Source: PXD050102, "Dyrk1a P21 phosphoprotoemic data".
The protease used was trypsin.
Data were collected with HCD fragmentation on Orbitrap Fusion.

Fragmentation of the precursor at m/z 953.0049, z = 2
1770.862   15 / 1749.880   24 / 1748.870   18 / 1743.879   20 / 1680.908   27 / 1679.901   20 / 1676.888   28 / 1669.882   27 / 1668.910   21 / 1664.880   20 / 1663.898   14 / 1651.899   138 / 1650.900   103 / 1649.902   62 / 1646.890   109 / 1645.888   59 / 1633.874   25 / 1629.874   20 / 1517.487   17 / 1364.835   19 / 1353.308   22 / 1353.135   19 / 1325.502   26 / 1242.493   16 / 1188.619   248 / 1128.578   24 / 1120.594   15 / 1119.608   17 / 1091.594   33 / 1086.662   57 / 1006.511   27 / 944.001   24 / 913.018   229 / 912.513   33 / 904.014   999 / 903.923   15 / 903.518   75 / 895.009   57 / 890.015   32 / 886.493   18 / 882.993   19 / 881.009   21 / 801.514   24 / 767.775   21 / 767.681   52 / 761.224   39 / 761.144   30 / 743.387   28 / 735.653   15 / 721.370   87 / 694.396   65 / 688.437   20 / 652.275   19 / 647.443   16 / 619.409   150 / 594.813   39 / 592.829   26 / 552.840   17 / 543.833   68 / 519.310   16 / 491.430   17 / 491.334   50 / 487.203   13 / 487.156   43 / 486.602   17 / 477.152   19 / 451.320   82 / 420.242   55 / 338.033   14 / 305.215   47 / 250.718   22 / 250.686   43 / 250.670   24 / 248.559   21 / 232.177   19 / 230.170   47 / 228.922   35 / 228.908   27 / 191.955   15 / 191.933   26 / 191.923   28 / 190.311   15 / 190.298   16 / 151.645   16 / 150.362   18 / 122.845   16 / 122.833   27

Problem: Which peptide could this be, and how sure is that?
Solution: (+304.21)-DVSDERLS(+79.97)PAK(+304.21) [high, 99%]

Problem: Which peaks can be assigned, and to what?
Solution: 904.01 p-H3PO4 2+ | 1188.62 b8-H3PO4 | 619.41 y3 | 721.37 b4 | 451.32 y1 | 543.83 y7-H3PO4 2+ | 694.40 y10-H3PO4 2+ | 1086.66 y7-H3PO4 | 420.24 b1 | 305.22 whole tag | 594.81 b8-H3PO4 2+ | 743.39 y10 2+ | 1006.51 b6 | 592.83 y7 2+ | 801.51 y5-H3PO4 | 944.00 p-H2O 2+ | 688.44 y4-H3PO4 | 1119.61 b7 | 519.31 b2

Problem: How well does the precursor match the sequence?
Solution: Since the calculated m/z is 953.0024, the error works out to +2.7 ppm.